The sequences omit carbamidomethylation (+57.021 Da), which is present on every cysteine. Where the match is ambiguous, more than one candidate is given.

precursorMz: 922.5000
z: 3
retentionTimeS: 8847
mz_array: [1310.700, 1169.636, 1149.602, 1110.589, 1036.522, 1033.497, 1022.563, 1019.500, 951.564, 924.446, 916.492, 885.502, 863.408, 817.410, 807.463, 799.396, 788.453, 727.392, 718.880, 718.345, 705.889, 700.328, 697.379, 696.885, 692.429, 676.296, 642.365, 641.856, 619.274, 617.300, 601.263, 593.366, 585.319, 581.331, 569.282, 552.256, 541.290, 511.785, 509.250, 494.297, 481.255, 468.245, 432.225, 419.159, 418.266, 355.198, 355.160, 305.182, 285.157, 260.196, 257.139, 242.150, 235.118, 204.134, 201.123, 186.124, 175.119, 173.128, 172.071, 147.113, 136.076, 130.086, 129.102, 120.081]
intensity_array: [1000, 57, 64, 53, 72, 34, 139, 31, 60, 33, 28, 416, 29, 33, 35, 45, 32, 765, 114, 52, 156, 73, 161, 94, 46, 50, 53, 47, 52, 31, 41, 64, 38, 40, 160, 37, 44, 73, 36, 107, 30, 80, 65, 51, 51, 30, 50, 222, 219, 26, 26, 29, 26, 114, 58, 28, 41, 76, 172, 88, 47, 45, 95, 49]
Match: [Acetyl]-VIDEIRNGPYRQLFHPEQLITGK
Conf.: 90%
PTMs: acetylation on the N-terminus | Elemental formula: C125H197N35O36 | Precursor error: +4.4 ppm | Bond coverage: 10 of 22 | Source protein: Tubulin alpha-4A chain (TUBA4A, P68366) | Position in protein: 74-96 | Taxon: Homo sapiens | Precursor neutral mass: 2764.478 Da | Order not shown by the fragments: V1-R11, E17-L19
What each peak is: y1+ (147.11) | y2+ (204.13) | y3+ (305.18) | y4+ (418.27) | y7+ (788.45) | y8+ (885.50) | y9+ (1022.56) | y9++ (511.79) | y10+ (1169.64) | y10++ (585.32) | y11++ (641.86) | y12++ (705.89) | y1-H2O+ (129.10) | y1-NH3+ (130.09) | y2-H2O+ (186.12) | y4-NH3++ (201.12) | y12-H2O++ (696.89) | y12-NH3++ (697.38) | precursor-H2O+++ (916.49) | int(PEQ) (355.16) | int(PEQL) (468.25) | int(PEQLI) (581.33) | F immonium (120.08) | Y immonium (136.08)

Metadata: Sample organism: Homo sapiens. The sample: run type: fraction series; strain: HEK293; material: cells; dose: 250 µg peptide; fraction: 04. Fragmentation used: HCD.